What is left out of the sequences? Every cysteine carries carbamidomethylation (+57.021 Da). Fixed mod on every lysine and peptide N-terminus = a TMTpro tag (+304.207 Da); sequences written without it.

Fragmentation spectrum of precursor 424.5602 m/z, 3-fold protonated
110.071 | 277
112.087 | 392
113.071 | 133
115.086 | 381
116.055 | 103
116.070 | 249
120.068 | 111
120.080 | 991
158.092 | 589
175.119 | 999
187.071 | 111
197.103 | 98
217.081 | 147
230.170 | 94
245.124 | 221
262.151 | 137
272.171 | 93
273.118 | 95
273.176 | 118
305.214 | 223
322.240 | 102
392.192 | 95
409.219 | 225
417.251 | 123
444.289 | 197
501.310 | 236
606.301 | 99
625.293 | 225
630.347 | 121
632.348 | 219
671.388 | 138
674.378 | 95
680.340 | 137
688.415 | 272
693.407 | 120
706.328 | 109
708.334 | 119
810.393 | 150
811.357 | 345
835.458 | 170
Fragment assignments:
  175.119 y1 +R
  262.151 y2 +S
  409.219 y3 +F
  625.293 y5 +SE
  811.357 y7 +GE
  158.092 y1-NH3
  245.124 y2-NH3
  392.192 y3-NH3
  501.310 b2-NH3
  630.347 b3-NH3
  187.071 int GE
  217.081 int ES
  112.087 imm(R-NH3)
  120.080 imm(F)
  305.214 intact tag
Best candidate: RGESEFSR
Posterior probability: 99%
Alternatives: n/a
Modifications: only the fixed ones
Chemical formula: C47[13C]7H87N15[15N]2O18
Calculated monoisotopic mass: 1270.6591 Da
Precursor error: -0.2 ppm
Protein: DNA repair protein SWI5 homolog (Swi5, A0A0A0MQ99)
Species: Mus musculus

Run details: The sample was sourced from Mus musculus. The sample: material: chondrocytes; extract: total protein (unenriched); fraction: 02. Proteins were digested with trypsin. Instrument of acquisition: Orbitrap Fusion Lumos.